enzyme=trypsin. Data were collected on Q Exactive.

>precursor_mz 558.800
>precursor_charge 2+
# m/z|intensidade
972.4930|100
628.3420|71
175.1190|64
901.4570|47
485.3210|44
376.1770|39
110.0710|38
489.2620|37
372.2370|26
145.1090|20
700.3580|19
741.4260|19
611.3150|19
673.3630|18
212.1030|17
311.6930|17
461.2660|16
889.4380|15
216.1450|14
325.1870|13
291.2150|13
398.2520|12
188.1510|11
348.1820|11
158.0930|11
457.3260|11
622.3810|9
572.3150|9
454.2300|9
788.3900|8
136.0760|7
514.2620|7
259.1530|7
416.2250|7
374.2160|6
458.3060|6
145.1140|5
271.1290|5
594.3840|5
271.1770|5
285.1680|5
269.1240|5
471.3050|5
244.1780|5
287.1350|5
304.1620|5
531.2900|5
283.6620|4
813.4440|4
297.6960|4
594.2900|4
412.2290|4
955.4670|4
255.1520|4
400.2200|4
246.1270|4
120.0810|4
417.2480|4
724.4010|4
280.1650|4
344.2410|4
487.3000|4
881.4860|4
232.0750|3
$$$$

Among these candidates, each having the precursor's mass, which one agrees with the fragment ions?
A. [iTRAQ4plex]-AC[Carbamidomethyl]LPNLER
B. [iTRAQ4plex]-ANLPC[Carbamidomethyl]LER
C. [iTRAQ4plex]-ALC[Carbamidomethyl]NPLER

It is A, [iTRAQ4plex]-AC[Carbamidomethyl]LPNLER. Compare the matched b and y ions: 12 for A, 7 for B and 9 for C.

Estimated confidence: 99%
Peak identities:
- 628.34: y5
- 175.12: y1
- 901.46: y7
- 376.18: b2
- 489.26: b3
- 145.11: cleaved tag
- 700.36: b5
- 741.43: y6
- 611.32: y5-NH3
- 212.10: int(PN)
- 461.27: a3
- 216.15: b1
- 325.19: int(LPN)
- 188.15: a1
- 348.18: a2
- 158.09: y1-NH3
- 454.23: int(PNLE)
- 514.26: y4-NH3
- 287.14: y2-NH3
- 304.16: y2
- 531.29: y4
- 813.44: b6
- 400.22: y3-NH3
- 417.25: y3
- 724.40: y6-NH3